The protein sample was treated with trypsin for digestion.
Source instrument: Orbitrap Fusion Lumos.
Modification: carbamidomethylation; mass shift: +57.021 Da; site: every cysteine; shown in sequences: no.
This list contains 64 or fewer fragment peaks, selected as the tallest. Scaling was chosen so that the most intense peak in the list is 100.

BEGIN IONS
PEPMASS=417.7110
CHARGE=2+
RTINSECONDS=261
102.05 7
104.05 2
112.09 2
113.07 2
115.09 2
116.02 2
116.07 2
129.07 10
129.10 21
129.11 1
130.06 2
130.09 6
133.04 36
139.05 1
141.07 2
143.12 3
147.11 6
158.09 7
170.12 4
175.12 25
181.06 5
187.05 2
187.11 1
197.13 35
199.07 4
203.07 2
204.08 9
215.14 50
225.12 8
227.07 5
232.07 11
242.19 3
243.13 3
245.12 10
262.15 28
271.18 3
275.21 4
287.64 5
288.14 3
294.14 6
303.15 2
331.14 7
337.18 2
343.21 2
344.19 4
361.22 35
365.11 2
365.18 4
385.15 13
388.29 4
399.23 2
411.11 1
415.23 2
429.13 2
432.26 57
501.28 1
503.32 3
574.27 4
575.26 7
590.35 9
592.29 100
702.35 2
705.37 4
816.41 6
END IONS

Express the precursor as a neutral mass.
Computed: 833.407 Da. Method: (m/z − 1.00728) × 2.

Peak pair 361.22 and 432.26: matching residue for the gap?
Peak-to-peak difference 71.04; matches alanine (A), residue mass 71.04.

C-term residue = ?
The residue is arginine (R).

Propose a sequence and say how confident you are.
EICAVSR
Confidence: 0.99

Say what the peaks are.
175.12 is y1+, 262.15 is y2+, 361.22 is y3+, 432.26 is y4+, 592.29 is y5+, 705.37 is y6+, 243.13 is b2+, 158.09 is y1-NH3+, 245.12 is y2-NH3+, 343.21 is y3-H2O+, 344.19 is y3-NH3+, 415.23 is y4-NH3+, 574.27 is y5-H2O+, 575.26 is y5-NH3+, 287.64 is y5-H2O++, 288.14 is y5-NH3++, 225.12 is b2-H2O+, 385.15 is b3-H2O+, 102.05 is a1+, 215.14 is a2+, 187.11 is int VS, 204.08 is int CA-CO, 232.07 is int CA, 331.14 is int CAV, 112.09 is Imm-R-NH3, 129.11 is Imm-R, 133.04 is Imm-C(cam)

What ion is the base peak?
Identity of m/z 592.29: y5+ - the last 5 residues (CAVSR), charge 1+.

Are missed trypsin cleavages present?
No missed sites.

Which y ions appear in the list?
y1, y2, y3, y4, y5 and y6.